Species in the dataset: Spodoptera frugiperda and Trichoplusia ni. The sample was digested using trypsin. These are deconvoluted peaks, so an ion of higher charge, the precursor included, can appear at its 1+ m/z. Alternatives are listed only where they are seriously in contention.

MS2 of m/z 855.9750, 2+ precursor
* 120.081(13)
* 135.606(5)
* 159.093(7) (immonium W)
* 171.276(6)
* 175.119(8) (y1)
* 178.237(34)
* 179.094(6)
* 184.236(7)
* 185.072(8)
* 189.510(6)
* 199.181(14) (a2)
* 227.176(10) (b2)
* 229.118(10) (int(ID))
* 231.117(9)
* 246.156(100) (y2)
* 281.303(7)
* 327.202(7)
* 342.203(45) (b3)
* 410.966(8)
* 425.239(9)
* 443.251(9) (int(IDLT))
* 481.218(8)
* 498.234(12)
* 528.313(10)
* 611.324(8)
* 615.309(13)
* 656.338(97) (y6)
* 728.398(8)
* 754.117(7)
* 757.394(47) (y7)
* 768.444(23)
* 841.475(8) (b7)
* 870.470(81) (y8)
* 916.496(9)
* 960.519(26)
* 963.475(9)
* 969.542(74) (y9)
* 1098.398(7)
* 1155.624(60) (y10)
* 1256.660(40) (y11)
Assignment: LIDLTWVLTPPTN(deam)AR (high)
Chemical formula: C79H127N19O23 | Theoretical neutral mass: 1709.9352 Da | Matched intensity: 70% | Protein: 60 kDa SS-A/Ro ribonucleoprotein homolog (LOC113494479, A0A7E5VK22) | Position in protein: 379-393 | Protein's organism: Trichoplusia ni | Residues whose order the peaks leave open: P10-N13